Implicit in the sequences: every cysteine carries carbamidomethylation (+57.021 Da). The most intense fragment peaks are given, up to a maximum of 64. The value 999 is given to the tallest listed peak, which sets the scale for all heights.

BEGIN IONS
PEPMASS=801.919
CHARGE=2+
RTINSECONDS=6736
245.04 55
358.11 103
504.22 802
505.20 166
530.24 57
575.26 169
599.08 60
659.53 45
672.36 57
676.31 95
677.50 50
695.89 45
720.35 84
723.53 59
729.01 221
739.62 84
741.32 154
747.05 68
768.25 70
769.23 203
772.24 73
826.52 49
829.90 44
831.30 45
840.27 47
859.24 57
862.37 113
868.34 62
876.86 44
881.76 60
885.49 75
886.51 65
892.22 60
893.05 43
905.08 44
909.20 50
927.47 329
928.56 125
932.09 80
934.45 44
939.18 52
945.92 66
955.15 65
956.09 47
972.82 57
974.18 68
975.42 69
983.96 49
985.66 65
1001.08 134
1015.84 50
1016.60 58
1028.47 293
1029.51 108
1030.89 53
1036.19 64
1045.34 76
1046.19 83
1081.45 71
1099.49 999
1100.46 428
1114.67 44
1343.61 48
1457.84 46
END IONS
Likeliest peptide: DLENRIWTAPFLQ
Conf.: very strong, 99%
Molecular formula: C74H111N19O21
Theoretical neutral mass: 1601.8202 Da
Matched intensity: 60%
Backbone bonds with an ion: 8 of 12
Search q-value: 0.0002
Protein: Mitochondrial import inner membrane translocase subunit tim54 (tim54, O94624)
Location: 310-322
Marked peaks: b3 at 358.11, y4 at 504.22, y4 iso1 at 505.20, y5 at 575.26, y6 at 676.31, y6 iso1 at 677.50, b12++ at 729.01, b6 at 741.32, y7 at 862.37, b7 at 927.47, b7 iso1 at 928.56, y8 at 975.42, b8 at 1028.47, b8 iso1 at 1029.51, b9-H2O at 1081.45, b9 at 1099.49, b9 iso1 at 1100.46, b11 at 1343.61

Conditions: This sample is of Schizosaccharomyces pombe OY26 origin. Experimental condition: strain: oy26; material: whole cell lysate; extract: in-gel digest with AspN. Peptides were produced with Asp-N as the protease. Spectra were acquired by CID fragmentation; the instrument was LTQ Orbitrap Elite. Fragment m/z values are accurate only to about 0.5.